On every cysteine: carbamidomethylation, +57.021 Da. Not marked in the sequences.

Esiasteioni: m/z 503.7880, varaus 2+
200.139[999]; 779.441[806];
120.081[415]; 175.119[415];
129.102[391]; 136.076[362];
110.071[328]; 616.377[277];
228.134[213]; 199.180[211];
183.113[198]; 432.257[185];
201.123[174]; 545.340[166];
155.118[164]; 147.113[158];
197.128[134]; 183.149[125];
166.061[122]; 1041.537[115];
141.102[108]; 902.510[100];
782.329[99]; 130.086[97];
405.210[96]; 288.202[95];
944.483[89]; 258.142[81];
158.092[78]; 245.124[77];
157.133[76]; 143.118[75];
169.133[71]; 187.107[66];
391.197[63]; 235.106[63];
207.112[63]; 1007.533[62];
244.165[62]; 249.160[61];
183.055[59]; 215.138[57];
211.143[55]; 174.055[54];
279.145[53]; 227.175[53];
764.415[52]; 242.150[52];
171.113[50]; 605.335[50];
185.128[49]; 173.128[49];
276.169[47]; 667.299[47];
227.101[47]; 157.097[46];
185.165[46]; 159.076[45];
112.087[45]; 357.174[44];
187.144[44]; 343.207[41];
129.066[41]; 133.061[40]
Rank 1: NIYALGISR
Confidence: 99%
Modifications: none | Calculated mass: 1005.5607 Da | Backbone bonds with an ion: 5 of 8 | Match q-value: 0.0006
Annotated peaks: 200.139 -> a2+; 779.441 -> y7+; 175.119 -> y1+; 136.076 -> immonium Y; 616.377 -> y6+; 228.134 -> b2+; 183.113 -> int(IS-H2O); 432.257 -> y4+; 201.123 -> int(IS); 545.340 -> y5+; 405.210 -> int(YALG); 158.092 -> y1-NH3+; 245.124 -> y2-NH3+; 157.133 -> int(AL-CO); 143.118 -> int(LG-CO); 391.197 -> b3+; 235.106 -> int(YA); 207.112 -> int(YA-CO); 242.150 -> int(ALG); 171.113 -> int(LG); 185.128 -> int(AL); 173.128 -> int(IS-CO); 112.087 -> immonium R-NH3

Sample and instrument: The study covers Spodoptera frugiperda and Trichoplusia ni. Sample details: strain: Sf21; material: cells; extract: tryptic peptides, high pH reversed-phase prefractionated; method: MaxQuant Andromeda peak list, HCD FTMS. The protease here was trypsin. Fragment m/z values are singly charged equivalents where a charge could be assigned, and as recorded otherwise.